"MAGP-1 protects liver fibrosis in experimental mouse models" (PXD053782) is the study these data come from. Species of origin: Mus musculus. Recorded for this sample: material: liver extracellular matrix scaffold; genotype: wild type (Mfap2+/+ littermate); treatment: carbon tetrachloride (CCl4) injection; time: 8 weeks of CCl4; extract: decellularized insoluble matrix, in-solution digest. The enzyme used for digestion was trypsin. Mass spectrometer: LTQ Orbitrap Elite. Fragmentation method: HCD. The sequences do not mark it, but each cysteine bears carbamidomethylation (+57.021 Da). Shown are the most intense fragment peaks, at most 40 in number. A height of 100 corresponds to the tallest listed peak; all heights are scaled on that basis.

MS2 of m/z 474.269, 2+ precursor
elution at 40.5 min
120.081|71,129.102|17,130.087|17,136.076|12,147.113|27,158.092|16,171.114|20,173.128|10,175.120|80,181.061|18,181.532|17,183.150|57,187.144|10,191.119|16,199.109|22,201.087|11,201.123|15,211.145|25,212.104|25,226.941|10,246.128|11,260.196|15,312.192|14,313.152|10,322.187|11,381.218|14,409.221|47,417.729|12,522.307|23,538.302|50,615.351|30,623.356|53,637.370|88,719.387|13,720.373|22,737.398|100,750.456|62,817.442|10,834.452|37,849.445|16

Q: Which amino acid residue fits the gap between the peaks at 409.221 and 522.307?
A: The step is 113.086; leucine or isoleucine (L/I) has residue mass 113.084 and matches it.

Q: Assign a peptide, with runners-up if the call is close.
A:
1. LPNTLSFR: 0.99

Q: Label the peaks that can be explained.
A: 120.081 = F immonium, 158.092 = y1-NH3+, 173.128 = internal LS-CO, 175.120 = y1+, 183.150 = a2+, 201.123 = internal LS, 211.145 = b2+, 212.104 = internal PN, 313.152 = internal PNT, 322.187 = y2+, 409.221 = y3+, 417.729 = y7++, 522.307 = y4+, 623.356 = y5+, 719.387 = y6-H2O+, 720.373 = y6-NH3+, 737.398 = y6+, 834.452 = y7+
Looks chimeric with: TPLVYSLR [z=2] - 199.109 = b2+, 312.192 = b3+, 538.302 = y4+, 637.370 = y5+, 750.456 = y6+